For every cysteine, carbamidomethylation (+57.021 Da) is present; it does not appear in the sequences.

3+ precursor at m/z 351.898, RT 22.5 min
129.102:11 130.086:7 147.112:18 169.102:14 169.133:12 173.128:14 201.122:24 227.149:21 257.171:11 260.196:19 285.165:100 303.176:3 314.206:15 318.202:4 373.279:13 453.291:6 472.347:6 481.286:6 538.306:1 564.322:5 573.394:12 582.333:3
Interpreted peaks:
129.102  y1-H2O
130.086  y1-NH3
147.112  y1
173.128  internal VT-CO
201.122  internal VT
257.171  a2
260.196  y2
285.165  b2
314.206  internal TVL
373.279  y3
453.291  a4
472.347  y4
481.286  b4
564.322  b5-H2O
573.394  y5
582.333  b5
Candidate: RQPVTVLLK
How sure: 99%
PTMs: none
Elemental formula: C48H88N14O12
Intensity explained: 83%
Backbone bonds with an ion: 6 of 8
Protein: DNA-directed RNA polymerase subunit beta (rpoB, P60281)
Position in protein: 222-230
Protein's organism: Mycolicibacterium smegmatis
Observed mass: 1052.672 Da

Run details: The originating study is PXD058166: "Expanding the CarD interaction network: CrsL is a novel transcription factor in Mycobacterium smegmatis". Sample species: Mycolicibacterium smegmatis. Recorded for this sample: material: cells; genotype: CarD-FLAG; treatment: anhydrotetracycline induction; dose: 1 ng/mL anhydrotetracycline; time: stationary phase (24 h); medium: Middlebrook 7H9 with 0.2% glycerol and 0.05% Tween 80; extract: anti-FLAG immunoprecipitation eluate. Digestion of the proteins employed trypsin. Which instrument and fragmentation? Orbitrap Fusion Lumos and HCD.